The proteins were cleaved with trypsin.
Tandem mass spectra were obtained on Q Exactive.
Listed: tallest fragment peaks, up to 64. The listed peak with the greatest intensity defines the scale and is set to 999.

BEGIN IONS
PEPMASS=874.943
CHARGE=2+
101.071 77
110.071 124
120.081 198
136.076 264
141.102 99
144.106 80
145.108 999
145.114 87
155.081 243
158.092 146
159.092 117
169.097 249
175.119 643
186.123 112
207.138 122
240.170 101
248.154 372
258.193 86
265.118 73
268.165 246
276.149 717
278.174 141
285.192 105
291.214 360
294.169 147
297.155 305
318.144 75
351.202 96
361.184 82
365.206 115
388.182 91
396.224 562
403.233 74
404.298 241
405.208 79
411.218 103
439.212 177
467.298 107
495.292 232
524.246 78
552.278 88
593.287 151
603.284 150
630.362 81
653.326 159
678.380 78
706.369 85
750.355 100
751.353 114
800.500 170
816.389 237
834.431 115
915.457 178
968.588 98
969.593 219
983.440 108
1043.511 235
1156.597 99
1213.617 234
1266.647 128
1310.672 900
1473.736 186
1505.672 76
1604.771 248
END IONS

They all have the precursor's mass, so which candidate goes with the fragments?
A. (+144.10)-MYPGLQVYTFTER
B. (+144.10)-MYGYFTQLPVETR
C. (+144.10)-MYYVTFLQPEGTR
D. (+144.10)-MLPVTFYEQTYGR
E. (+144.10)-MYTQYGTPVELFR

Which one? A, (+144.10)-MYPGLQVYTFTER. For the b and y ions, the match counts are 16 for A, 6 for B, 5 for C, 3 for D and 5 for E.

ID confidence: very strong
Identified fragments: imm. Q at 101.07, imm. F at 120.08, imm. Y at 136.08, whole tag at 145.11, internal-PG at 155.08, y1-NH3 at 158.09, y1 at 175.12, a1 at 248.15, internal-YT at 265.12, internal-PGL at 268.17, b1 at 276.15, internal-YPG at 318.14, y3-NH3 at 388.18, internal-PGLQ at 396.22, y3 at 405.21, a2 at 411.22, b2 at 439.21, internal-PGLQV at 495.29, y4 at 552.28, b4 at 593.29, y5 at 653.33, a5 at 678.38, b5 at 706.37, y6 at 816.39, b6 at 834.43, y7 at 915.46, y8 at 1043.51, y9 at 1156.60, y10 at 1213.62, y11 at 1310.67, y12 at 1473.74